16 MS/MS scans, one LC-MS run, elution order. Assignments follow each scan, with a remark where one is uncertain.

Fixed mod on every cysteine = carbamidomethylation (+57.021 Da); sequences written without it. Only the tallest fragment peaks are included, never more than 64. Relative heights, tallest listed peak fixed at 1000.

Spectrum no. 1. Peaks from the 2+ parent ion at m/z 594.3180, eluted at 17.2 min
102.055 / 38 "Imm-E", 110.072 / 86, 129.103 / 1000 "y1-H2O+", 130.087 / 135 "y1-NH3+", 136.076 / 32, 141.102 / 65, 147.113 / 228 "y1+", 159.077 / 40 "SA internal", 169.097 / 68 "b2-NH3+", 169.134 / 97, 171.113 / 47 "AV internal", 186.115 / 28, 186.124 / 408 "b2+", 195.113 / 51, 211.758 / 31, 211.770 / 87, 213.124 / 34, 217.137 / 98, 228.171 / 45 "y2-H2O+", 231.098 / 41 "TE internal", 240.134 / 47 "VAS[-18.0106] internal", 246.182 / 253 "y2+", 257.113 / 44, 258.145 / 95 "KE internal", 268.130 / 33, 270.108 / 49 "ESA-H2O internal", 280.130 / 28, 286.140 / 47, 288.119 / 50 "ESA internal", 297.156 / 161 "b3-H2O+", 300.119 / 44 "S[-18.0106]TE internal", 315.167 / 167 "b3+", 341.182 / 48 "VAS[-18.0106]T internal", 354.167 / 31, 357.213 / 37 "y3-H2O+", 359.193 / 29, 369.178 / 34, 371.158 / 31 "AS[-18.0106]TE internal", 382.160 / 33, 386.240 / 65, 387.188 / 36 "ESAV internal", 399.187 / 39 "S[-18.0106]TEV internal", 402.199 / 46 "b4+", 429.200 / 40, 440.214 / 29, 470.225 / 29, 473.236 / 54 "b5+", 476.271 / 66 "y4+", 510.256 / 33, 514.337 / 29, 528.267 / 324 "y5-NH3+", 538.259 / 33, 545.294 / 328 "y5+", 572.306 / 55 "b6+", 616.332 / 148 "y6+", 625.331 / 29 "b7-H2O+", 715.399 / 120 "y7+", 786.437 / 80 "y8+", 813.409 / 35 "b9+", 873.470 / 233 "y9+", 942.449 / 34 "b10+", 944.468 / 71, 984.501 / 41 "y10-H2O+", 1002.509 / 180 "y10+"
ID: GKESAVAS[-18.0106]TEVK
Match probability: 75%
Also possible: GKESAVASTE[-18.0106]VK (prob. 10%); another sequence or form (prob. 15%)
Precursor neutral mass: 1186.621 Da

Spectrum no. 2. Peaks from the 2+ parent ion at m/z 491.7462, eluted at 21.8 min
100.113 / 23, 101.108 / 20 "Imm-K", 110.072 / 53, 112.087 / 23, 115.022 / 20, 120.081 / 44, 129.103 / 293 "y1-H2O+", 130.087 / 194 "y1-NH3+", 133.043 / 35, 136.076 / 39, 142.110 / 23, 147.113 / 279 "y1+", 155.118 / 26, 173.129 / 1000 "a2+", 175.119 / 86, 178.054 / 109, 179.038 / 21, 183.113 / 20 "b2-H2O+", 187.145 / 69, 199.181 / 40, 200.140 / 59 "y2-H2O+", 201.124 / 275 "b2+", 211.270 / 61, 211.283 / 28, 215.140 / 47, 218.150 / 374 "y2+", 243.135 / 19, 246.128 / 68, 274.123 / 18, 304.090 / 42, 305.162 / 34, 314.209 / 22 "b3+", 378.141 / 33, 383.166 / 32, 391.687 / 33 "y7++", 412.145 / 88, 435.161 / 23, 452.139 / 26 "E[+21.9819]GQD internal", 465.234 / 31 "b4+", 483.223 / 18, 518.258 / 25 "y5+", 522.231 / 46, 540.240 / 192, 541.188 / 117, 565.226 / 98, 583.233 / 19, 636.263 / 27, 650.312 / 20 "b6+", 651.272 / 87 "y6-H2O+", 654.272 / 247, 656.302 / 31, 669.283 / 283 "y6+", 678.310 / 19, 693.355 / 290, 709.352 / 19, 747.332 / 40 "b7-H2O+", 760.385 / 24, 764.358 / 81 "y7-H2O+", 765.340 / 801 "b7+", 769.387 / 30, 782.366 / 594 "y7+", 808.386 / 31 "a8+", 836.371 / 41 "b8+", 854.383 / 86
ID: SLLEGQDAK plus a sodium ion in place of a proton (+21.982 Da), site not determined
Match probability: 90%
Also possible: none found
Precursor neutral mass: 981.478 Da

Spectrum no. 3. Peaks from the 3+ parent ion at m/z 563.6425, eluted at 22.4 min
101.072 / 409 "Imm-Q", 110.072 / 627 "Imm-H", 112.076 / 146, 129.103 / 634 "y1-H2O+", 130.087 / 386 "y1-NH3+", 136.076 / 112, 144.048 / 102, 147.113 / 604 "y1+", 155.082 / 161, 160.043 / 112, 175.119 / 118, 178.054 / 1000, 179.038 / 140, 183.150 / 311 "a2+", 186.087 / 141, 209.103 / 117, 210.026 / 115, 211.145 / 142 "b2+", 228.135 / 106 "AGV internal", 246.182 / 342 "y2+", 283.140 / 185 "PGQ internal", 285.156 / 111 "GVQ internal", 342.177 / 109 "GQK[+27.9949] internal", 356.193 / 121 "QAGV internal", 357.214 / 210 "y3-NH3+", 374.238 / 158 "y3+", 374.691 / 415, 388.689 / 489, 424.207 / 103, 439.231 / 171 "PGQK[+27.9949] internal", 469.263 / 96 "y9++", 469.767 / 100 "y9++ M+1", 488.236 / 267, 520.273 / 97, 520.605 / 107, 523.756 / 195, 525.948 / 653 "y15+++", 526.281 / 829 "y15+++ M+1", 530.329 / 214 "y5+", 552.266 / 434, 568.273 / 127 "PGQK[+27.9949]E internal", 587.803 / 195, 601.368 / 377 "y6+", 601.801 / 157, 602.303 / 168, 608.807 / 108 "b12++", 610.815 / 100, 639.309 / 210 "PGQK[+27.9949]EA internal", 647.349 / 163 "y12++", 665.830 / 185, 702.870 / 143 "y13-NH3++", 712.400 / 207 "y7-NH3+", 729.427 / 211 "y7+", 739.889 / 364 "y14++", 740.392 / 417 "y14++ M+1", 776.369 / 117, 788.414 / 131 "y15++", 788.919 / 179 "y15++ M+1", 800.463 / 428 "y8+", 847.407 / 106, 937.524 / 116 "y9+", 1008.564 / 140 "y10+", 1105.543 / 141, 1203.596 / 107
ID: LPGQK[+27.9949]EAHAQAGVQVK
Match probability: 90%
Also possible: none found
Modified residues: formylation on K5 | Molecular formula: C73H121N23O23 | Monoisotopic mass: 1687.9006 Da | Error: +3.0 ppm | Precursor neutral mass: 1687.906 Da

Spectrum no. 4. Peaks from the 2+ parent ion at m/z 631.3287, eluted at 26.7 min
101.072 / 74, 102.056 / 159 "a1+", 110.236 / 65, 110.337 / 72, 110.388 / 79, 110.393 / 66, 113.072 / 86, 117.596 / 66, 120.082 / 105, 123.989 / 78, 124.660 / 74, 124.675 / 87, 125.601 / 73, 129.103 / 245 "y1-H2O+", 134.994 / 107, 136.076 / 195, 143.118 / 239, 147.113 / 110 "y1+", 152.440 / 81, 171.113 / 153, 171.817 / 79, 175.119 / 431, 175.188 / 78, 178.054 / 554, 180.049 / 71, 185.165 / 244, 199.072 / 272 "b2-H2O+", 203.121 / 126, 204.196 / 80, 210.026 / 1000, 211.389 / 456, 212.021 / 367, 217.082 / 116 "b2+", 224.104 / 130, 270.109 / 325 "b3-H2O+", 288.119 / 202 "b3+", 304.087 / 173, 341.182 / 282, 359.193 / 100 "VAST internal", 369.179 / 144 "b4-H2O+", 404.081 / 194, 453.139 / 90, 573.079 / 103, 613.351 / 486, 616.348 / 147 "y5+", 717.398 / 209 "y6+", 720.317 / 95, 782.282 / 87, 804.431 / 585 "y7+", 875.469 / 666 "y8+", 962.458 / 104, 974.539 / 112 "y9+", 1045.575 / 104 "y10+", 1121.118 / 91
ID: ESAVASTE[-18.0106]VKMK
Match probability: 60%
Also possible: ESAVAST[-18.0106]EVKMK (prob. 10%); another sequence or form (prob. 30%)
Precursor neutral mass: 1260.643 Da

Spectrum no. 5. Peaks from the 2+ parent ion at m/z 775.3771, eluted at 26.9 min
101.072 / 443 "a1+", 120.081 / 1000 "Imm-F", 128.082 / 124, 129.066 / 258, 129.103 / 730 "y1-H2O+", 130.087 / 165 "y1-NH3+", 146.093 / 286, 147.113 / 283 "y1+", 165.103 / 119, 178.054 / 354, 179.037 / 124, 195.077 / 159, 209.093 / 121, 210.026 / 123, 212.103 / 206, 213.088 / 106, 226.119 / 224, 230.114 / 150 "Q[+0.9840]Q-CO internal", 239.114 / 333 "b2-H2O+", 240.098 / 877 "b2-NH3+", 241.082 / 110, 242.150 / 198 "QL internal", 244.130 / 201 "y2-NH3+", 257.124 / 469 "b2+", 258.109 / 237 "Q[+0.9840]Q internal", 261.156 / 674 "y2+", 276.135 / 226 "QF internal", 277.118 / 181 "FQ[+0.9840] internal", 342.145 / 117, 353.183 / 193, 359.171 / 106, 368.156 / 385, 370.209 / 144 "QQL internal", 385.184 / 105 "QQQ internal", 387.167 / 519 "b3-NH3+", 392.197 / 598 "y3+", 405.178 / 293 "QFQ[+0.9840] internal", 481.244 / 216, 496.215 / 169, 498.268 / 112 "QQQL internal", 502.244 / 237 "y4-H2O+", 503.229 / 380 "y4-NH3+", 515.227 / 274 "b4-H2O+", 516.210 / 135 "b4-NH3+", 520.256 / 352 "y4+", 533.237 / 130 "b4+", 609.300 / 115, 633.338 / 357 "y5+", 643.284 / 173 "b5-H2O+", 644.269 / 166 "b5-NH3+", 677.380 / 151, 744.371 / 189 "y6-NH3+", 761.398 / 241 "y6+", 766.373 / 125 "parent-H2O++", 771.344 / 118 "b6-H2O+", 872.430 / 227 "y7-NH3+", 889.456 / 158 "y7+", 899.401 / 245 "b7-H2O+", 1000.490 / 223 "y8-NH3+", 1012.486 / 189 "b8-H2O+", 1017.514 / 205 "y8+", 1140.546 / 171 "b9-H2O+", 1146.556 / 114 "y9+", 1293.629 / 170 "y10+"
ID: QQFQ[+0.9840]QQQLQMNK
Match probability: 98%
Also possible: none found
Modified residues: deamidation on Q4 | Molecular formula: C65H104N20O22S | Monoisotopic mass: 1548.7355 Da | Error: +2.7 ppm | Precursor neutral mass: 1548.740 Da

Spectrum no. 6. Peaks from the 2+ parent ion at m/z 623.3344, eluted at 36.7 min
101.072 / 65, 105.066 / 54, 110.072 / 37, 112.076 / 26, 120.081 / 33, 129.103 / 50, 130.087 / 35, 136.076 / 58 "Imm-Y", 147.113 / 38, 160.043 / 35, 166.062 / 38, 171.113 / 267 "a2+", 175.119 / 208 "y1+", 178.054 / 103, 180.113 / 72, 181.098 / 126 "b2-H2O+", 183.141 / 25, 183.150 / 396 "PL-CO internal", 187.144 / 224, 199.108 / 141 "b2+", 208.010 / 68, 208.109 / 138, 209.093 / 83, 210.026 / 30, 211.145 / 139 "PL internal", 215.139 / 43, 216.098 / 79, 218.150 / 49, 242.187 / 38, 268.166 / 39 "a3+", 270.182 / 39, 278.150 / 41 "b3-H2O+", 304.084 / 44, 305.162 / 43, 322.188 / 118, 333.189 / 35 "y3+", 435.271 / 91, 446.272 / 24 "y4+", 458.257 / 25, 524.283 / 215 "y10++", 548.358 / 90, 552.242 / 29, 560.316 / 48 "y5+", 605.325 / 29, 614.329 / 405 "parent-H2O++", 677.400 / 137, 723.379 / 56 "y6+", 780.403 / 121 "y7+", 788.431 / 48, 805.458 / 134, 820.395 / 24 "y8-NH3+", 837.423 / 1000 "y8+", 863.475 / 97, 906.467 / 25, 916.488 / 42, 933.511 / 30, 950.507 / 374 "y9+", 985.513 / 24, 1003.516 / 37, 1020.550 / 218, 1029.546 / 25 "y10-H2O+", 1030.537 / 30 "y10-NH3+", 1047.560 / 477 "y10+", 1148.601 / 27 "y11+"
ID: PTPLGGYNLSAR
Match probability: 99%
Also possible: none found
Modified residues: none | Molecular formula: C55H88N16O17 | Monoisotopic mass: 1244.6513 Da | Error: +2.3 ppm | Precursor neutral mass: 1244.654 Da | Peptide ends: one end was not made by the enzyme

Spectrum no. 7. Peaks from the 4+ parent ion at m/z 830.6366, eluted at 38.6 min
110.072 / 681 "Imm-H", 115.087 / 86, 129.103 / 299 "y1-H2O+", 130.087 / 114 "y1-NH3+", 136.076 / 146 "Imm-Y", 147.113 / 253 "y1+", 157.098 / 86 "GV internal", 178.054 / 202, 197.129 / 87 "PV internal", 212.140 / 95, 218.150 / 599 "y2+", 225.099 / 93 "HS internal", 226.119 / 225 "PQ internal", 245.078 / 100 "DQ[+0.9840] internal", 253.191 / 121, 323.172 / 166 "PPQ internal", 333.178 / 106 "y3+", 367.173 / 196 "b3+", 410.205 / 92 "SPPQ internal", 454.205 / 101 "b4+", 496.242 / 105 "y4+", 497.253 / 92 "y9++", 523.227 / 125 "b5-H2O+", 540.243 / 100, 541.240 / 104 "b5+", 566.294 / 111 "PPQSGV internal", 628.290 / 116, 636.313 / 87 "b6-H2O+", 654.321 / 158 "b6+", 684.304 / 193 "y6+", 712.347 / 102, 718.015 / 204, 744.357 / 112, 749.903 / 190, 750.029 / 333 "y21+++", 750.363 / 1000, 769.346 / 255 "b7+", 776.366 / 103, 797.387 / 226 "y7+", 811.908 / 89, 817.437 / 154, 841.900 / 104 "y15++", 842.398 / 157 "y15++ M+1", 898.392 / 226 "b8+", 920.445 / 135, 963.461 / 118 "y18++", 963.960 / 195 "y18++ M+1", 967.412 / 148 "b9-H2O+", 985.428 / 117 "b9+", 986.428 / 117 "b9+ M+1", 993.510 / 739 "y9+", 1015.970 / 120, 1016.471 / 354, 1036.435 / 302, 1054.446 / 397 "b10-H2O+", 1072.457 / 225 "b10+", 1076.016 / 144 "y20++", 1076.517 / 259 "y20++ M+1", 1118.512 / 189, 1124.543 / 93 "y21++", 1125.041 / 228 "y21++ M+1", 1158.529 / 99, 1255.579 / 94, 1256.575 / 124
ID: TQHSSLDQ[+0.9840]SSPPQSGVSTSYNHPVLGMYDAK
Match probability: 99%
Also possible: none found
Modified residues: deamidation on Q8 | Molecular formula: C141H215N39O52S | Monoisotopic mass: 3318.5099 Da | Error: +2.2 ppm | Precursor neutral mass: 3318.517 Da

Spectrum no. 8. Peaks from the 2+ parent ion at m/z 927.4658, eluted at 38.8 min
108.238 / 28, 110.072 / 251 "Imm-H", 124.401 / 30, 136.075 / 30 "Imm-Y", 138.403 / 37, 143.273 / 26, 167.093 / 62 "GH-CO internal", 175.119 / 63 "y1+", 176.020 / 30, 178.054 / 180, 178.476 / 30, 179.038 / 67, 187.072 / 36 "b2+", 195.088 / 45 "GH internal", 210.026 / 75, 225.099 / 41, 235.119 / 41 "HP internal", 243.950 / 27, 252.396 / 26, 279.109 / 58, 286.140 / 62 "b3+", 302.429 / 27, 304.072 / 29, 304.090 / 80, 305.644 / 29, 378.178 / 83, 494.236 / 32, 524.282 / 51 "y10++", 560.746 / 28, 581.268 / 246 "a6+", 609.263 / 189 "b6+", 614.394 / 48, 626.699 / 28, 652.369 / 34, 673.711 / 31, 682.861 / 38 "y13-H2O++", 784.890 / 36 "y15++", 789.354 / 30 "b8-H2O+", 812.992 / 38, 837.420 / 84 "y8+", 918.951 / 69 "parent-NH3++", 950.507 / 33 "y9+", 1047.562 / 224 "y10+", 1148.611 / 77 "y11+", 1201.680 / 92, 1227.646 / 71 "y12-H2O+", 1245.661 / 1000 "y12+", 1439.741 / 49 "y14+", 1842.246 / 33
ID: DAVEGHPTPLGGYNLSAR
Match probability: 99%
Also possible: none found
Modified residues: none | Molecular formula: C80H124N24O27 | Monoisotopic mass: 1852.9068 Da | Error: +5.5 ppm | Precursor neutral mass: 1852.917 Da | Peptide ends: one end was not made by the enzyme

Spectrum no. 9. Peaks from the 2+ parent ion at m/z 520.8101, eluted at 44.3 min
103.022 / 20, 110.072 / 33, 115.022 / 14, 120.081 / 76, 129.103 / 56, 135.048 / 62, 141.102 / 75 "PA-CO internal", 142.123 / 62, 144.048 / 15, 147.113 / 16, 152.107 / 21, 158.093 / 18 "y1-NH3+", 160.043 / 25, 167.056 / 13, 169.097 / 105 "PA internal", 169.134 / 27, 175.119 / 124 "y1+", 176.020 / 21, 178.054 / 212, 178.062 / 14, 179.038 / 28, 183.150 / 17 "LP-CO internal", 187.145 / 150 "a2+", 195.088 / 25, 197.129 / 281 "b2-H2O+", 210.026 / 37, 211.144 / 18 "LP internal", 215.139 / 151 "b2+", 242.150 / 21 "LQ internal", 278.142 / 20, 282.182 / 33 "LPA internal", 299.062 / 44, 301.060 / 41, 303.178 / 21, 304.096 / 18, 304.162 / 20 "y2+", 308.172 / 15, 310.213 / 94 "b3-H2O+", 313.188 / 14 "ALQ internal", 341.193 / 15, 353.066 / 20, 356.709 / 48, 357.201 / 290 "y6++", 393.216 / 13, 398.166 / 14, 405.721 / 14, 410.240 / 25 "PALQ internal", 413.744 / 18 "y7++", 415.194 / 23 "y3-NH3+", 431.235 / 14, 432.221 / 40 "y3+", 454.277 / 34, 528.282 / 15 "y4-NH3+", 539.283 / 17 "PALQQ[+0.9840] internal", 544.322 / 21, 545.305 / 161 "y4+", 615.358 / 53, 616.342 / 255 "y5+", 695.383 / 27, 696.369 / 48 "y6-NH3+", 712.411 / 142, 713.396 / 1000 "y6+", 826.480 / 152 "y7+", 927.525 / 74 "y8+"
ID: LTLPALQQ[+0.9840]R
Match probability: 80%
Also possible: LTLPALQ[+0.9840]QR (prob. 20%)
Precursor neutral mass: 1039.606 Da

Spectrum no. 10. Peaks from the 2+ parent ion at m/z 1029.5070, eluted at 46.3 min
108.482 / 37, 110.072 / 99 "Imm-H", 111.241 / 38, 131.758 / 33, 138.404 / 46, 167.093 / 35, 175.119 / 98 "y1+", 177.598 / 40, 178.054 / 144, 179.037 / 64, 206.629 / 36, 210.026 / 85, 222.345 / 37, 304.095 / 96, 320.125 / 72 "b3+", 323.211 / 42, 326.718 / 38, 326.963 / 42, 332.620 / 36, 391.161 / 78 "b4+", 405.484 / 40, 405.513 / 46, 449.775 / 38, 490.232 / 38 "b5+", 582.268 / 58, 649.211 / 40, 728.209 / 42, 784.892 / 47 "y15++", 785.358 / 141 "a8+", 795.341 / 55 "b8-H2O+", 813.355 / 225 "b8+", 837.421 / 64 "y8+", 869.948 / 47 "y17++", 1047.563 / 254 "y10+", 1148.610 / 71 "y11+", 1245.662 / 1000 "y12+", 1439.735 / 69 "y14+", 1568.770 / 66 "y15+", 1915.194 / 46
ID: GFDAVEGHPTPLGGYNLSAR
Match probability: 90%
Also possible: none found
Modified residues: none | Molecular formula: C91H136N26O29 | Monoisotopic mass: 2056.9967 Da | Error: +1.4 ppm | Precursor neutral mass: 2056.999 Da | Peptide ends: one end was not made by the enzyme

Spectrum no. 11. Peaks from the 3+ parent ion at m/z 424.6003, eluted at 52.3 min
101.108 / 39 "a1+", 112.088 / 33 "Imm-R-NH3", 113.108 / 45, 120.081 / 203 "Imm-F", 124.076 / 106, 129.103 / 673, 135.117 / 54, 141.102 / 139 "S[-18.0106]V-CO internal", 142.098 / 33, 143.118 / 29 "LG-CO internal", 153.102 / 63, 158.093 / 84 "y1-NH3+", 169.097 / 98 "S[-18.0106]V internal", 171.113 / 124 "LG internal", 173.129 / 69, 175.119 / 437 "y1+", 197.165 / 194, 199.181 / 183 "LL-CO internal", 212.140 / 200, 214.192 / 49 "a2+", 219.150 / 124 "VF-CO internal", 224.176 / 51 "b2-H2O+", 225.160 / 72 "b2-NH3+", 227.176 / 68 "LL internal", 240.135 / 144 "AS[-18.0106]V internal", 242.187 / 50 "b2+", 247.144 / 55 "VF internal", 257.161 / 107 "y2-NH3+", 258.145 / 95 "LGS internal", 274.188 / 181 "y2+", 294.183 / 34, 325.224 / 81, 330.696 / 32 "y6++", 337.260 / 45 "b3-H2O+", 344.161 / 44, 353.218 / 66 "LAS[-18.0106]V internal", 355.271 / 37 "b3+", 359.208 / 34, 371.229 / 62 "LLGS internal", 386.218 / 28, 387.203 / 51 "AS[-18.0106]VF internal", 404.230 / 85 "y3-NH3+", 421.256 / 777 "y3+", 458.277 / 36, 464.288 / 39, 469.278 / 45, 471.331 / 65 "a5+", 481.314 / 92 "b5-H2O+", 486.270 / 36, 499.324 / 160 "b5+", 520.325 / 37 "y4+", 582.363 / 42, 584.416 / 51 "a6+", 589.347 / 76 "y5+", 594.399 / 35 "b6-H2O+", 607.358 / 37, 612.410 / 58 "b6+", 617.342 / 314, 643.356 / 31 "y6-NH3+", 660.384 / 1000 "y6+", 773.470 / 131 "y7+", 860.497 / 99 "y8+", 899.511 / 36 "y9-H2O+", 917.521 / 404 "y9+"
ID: KLLGSLAS[-18.0106]VFVR
Match probability: 85%
Also possible: another sequence or form (prob. 15%)
Modified residues: dehydration on S8 | Molecular formula: C60H102N16O14 | Monoisotopic mass: 1270.7761 Da | Error: +2.3 ppm | Precursor neutral mass: 1270.779 Da

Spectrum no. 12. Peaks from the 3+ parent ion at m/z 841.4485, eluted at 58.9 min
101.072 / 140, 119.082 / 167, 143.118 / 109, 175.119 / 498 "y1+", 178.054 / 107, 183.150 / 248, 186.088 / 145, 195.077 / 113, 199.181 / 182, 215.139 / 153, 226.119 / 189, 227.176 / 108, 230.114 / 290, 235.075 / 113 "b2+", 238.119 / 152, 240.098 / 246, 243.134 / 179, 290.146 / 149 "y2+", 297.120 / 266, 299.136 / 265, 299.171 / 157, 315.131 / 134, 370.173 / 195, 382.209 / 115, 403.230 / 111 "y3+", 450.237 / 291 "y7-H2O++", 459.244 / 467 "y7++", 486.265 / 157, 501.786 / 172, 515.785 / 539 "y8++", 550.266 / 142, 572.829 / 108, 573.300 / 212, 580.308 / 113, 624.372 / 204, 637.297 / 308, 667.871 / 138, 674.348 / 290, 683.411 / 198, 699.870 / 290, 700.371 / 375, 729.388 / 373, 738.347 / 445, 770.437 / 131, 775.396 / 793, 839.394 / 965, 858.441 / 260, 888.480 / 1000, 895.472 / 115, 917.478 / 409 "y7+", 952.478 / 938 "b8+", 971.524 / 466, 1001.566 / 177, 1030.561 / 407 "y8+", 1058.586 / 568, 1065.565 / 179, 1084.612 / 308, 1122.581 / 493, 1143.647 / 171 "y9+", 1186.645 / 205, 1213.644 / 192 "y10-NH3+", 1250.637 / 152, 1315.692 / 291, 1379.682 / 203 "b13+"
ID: M[+15.9949]SHVRDLPPVSGSIIWAKQ[+0.9840]IDR
Match probability: 70%
Also possible: another sequence or form (prob. 30%)
Precursor neutral mass: 2521.324 Da

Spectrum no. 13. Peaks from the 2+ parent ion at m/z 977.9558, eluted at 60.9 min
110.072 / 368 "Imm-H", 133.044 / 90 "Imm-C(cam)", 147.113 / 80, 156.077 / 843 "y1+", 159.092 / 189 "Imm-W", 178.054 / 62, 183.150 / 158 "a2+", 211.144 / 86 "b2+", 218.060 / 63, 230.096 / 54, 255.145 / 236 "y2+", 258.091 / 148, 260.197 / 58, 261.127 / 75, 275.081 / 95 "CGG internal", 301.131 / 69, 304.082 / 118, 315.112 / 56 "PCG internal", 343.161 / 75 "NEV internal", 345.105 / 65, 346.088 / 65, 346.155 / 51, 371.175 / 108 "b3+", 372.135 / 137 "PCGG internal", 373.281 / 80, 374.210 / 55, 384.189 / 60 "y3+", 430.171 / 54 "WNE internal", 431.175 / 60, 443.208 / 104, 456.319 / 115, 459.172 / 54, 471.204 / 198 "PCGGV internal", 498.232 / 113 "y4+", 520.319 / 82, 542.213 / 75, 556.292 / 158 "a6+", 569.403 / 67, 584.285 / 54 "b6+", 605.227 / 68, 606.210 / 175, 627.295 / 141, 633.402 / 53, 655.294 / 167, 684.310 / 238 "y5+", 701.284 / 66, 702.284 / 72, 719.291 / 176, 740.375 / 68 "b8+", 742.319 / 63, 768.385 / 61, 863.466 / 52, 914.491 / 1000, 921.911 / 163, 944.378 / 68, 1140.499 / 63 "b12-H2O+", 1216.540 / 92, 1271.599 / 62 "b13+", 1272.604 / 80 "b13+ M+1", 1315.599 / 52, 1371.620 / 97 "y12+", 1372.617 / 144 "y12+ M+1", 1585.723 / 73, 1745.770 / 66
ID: LPCGGVGVDSDTIWNEVH
Match probability: 99%
Also possible: none found
Modified residues: only the fixed ones | Molecular formula: C84H127N23O29S | Monoisotopic mass: 1953.8891 Da | Error: +4.1 ppm | Precursor neutral mass: 1953.897 Da | Peptide ends: one end was not made by the enzyme

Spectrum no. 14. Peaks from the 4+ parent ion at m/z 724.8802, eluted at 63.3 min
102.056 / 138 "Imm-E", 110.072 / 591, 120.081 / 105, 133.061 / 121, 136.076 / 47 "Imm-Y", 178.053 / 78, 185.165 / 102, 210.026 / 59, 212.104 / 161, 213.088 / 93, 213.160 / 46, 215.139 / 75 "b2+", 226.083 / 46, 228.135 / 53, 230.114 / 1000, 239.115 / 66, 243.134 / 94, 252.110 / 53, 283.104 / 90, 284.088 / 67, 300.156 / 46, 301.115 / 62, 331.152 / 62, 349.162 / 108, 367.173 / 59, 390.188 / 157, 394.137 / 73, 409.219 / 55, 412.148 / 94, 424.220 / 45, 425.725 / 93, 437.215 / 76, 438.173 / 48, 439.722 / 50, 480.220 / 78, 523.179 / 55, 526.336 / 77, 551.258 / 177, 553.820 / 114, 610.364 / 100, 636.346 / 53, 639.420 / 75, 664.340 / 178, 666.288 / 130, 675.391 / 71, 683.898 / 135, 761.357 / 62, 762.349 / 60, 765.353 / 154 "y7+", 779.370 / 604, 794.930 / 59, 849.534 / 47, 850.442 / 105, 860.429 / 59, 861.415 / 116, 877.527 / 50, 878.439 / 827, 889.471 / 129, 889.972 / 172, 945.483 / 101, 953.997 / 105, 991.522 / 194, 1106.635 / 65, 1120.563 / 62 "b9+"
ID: TIYEQELKDLAAQVKDVSVTVGMDSR at M+1
Match probability: 30%
Also possible: another sequence or form (prob. 70%)
Precursor neutral mass: 2895.492 Da (M+1 peak)

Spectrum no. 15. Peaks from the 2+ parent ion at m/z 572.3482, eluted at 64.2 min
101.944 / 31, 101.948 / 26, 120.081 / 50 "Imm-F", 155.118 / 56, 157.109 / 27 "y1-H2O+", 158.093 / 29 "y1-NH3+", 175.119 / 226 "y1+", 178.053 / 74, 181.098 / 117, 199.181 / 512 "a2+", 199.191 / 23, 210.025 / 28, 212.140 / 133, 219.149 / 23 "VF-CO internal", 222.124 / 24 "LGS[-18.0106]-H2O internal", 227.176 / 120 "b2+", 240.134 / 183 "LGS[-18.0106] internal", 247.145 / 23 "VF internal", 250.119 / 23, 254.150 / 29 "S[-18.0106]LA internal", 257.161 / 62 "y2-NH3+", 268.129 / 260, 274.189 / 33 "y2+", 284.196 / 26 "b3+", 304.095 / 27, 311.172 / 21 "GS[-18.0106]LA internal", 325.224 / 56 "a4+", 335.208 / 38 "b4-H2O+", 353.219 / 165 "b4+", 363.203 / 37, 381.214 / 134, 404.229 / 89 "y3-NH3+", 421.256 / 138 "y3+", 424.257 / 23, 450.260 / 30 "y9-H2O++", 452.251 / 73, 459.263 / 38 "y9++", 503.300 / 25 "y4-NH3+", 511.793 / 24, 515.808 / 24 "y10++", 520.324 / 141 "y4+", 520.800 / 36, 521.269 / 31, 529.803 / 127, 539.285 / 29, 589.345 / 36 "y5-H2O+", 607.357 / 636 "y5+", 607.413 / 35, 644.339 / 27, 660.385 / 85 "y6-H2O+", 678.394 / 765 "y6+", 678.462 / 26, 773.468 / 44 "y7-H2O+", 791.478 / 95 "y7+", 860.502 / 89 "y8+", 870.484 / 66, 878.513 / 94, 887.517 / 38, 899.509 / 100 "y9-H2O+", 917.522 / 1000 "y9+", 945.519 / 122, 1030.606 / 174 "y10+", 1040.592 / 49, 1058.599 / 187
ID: LLGS[-18.0106]LASVFVR
Match probability: 90%
Also possible: none found
Modified residues: dehydration on S4 | Molecular formula: C54H90N14O13 | Monoisotopic mass: 1142.6812 Da | Error: +0.6 ppm | Precursor neutral mass: 1142.682 Da

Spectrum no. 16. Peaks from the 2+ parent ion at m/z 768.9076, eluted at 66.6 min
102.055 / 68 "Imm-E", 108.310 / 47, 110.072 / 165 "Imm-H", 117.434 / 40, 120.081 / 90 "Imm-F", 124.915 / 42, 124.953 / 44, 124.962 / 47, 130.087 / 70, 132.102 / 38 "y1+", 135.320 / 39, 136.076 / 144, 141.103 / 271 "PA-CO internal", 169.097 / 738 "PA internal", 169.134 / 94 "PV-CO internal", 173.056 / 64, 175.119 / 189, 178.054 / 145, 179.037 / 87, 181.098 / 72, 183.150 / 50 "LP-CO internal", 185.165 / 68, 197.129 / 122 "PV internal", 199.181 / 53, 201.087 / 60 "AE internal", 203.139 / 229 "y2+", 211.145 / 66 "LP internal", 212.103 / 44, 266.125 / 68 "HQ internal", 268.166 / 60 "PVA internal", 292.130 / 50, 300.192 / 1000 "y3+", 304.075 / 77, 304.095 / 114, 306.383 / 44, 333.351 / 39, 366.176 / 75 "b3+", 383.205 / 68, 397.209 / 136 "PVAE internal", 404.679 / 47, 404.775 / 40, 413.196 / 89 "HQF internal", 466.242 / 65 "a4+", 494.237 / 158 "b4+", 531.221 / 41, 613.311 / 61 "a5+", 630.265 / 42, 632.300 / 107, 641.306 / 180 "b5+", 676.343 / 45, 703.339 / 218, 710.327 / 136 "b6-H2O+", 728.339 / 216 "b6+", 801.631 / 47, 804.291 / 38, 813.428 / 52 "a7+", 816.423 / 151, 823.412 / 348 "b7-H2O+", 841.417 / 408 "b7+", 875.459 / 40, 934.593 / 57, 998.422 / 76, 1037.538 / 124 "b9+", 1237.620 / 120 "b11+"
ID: LDHQFSLPVAEPAL
Match probability: 99%
Also possible: none found
Modified residues: none | Molecular formula: C71H109N17O21 | Monoisotopic mass: 1535.7984 Da | Error: +1.5 ppm | Precursor neutral mass: 1535.801 Da | Peptide ends: one end was not made by the enzyme

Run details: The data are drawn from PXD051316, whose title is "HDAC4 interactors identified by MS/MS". The sample comes from Homo sapiens. Sample details: strain: SK-LMS-1; material: cell lysate; genotype: HDAC4-GFP expression; treatment: HDAC4-GFP pull-down (GFP-Trap beads); extract: immunoprecipitate, in-gel trypsin digest; method: nano LC-MS/MS, Top20 data-dependent acquisition. For digestion, trypsin was used. Fragmentation = HCD.